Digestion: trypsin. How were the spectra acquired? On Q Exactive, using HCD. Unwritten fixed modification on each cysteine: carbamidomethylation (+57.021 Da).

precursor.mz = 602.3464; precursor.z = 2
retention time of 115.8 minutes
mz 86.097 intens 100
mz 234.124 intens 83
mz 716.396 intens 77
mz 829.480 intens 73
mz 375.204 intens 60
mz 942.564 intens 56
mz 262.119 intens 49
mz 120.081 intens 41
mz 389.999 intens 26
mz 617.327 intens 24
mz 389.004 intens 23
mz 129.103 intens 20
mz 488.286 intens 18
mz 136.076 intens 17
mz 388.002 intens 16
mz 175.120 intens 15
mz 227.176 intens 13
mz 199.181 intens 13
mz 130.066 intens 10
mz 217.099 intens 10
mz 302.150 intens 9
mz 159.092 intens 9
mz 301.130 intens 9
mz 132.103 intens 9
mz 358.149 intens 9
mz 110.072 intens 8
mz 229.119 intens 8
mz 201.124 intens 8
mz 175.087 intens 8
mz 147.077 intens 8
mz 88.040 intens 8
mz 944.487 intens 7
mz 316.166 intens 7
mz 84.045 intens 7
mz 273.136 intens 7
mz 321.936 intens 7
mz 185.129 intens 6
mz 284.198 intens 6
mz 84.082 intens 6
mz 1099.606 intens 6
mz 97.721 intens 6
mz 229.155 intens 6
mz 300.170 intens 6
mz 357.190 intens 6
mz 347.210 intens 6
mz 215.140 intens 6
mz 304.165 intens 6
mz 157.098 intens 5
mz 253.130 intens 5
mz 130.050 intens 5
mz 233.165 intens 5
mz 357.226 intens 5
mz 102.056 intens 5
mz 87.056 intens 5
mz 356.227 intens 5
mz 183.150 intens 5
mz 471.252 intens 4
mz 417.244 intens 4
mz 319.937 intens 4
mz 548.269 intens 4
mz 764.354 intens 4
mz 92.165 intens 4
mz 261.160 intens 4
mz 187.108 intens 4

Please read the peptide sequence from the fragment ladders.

For precursor m/z 602.3464 and charge 2+: neutral mass 1202.678 Da.

Here is the y series, read from the C-terminus and starting from water plus a proton (19.018):
y1 175.120: +156.102 = R
y2 304.165: +129.045 = E
y3 417.244: +113.079 = L/I
y5 617.327: +200.083 = a gap that fits A + E (order open)
y7 829.480: +212.153 = a gap that fits L/I + V (order open)
y8 942.564: +113.084 = L/I
The gap from the last y ion to the whole peptide (MH+) is 261.12, which corresponds to a gap that fits F + N (order open)

Starting from a proton (1.007), the b series reads from the N-terminus:
b2 262.119: +261.112 = a gap that fits F + N (order open)
b3 375.204: +113.085 = L/I
b4 488.286: +113.082 = L/I
b6 716.396: +228.110 = a gap that fits D + L/I, or E + V, or M + P (order open)

Between the cleavages of b 488.286 and y 617.327, by the precursor mass: 99.08 = V
Between the cleavages of b 716.396 and y 617.327, by the precursor mass: 129.03 = E
Between the cleavages of b 716.396 and y 417.244, by the precursor mass: 71.05 = A

These singly charged ions give only part of the sequence: [261.112]LLVEALER. Any L could be I.

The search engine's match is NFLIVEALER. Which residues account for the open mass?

261.112: NF, 261.111 by calculation
The peptide's calculated mass is 1202.666 Da.

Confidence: near certain
Peak labels:
175.120,y1
304.165,y2
417.244,y3
617.327,y5
829.480,y7
942.564,y8
262.119,b2
375.204,b3
488.286,b4
716.396,b6
357.190,b3-H2O
87.056,a1
234.124,a2
347.210,a3
185.129,internal-AL
199.181,internal-LI-CO
201.124,internal-VE-CO
227.176,internal-LI
229.119,internal-VE
233.165,internal-FL-CO
261.160,internal-FL
84.045,Imm-E-H2O
86.097,Imm-L/I
102.056,Imm-E
120.081,Imm-F